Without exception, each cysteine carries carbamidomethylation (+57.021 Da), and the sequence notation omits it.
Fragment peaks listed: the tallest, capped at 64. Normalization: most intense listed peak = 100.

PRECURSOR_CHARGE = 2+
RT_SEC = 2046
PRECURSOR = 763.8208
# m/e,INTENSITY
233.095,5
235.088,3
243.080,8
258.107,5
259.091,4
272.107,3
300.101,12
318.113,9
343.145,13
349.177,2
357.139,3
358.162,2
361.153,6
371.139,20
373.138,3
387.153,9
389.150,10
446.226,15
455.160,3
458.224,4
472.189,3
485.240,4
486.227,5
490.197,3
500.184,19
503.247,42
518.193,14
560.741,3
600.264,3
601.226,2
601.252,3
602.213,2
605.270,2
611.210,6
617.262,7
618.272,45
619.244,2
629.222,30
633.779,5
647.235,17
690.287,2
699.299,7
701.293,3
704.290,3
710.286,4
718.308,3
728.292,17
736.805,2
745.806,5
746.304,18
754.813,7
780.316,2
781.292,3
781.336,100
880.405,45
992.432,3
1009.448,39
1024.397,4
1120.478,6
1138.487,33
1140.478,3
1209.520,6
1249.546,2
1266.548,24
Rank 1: EMGAEEVYDGPSDK [0.99]
Chemical formula: C63H95N15O27S
Precursor mass error: +1.8 ppm
Cleavages seen: 11 of 13
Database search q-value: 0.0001
Measured neutral mass: 1525.627 Da
Fragment matches: 233.095: a2+, 243.080: b2-H2O+, 258.107: int. GAE, 259.091: int. EE, 300.101: b3-H2O+, 318.113: b3+, 349.177: y3+, 357.139: int. DGPS, 358.162: int. EEV, 361.153: a4+, 371.139: b4-H2O+, 387.153: int. GAEE, 389.150: b4+, 446.226: y4+, 485.240: y5-H2O+, 490.197: a5+, 500.184: b5-H2O+, 503.247: y5+, 518.193: b5+, 560.741: y10-H2O++, 600.264: y6-H2O+, 601.252: y6-NH3+, 605.270: y11++, 618.272: y6+, 619.244: a6+, 629.222: b6-H2O+, 633.779: y12++, 647.235: b6+, 690.287: y13-H2O++, 699.299: y13++, 718.308: a7+, 728.292: b7-H2O+, 746.304: b7+, 754.813: prec-H2O++, 781.336: y7+, 880.405: y8+, 992.432: y9-NH3+, 1009.448: y9+, 1024.397: b9+, 1120.478: y10-H2O+, 1138.487: y10+, 1209.520: y11+, 1266.548: y12+

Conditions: Taxon: Adineta vaga. Sample details: material: whole animal soluble protein extract. Peptides were generated by digestion with trypsin. These spectra were measured on timsTOF Pro.